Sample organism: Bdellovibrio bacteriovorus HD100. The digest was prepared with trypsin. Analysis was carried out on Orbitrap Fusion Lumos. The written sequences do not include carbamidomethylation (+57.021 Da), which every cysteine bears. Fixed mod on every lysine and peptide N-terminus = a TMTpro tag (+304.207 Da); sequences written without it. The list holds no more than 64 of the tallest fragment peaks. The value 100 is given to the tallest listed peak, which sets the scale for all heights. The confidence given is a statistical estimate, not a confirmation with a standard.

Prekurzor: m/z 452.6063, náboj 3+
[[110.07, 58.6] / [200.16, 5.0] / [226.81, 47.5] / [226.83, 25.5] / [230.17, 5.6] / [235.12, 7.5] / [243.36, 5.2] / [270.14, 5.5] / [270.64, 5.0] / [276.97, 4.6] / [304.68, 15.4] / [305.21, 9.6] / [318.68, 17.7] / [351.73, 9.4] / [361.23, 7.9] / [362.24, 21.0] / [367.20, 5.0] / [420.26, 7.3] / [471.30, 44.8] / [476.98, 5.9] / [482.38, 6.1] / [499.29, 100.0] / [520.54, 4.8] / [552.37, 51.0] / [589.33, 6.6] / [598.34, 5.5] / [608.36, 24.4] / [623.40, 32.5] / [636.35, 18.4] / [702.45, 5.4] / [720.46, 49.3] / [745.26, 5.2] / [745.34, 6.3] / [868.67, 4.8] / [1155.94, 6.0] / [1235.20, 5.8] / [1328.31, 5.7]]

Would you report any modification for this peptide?
No reportable modification.

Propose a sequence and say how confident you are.
GHHPATK (very high)

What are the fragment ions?
552.37 (y2), 623.40 (y3), 720.46 (y4), 362.24 (b1), 499.29 (b2), 636.35 (b3), 318.68 (b3^2), 367.20 (b4^2), 702.45 (y4-H2O), 351.73 (y4-H2O^2), 420.26 (y5-H2O^2), 471.30 (a2), 608.36 (a3), 235.12 (internal-HP), 270.14 (internal-PAT), 110.07 (immonium H), 305.21 (whole tag)

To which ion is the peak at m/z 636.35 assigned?
The peak at m/z 636.35 is the ion b3, which here means the first 3 residues (GHH), charge 1+.

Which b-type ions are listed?
b1, b2, b3 and b4.

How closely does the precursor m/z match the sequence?
The calculated m/z comes out at 452.6062, for an error of +0.3 ppm.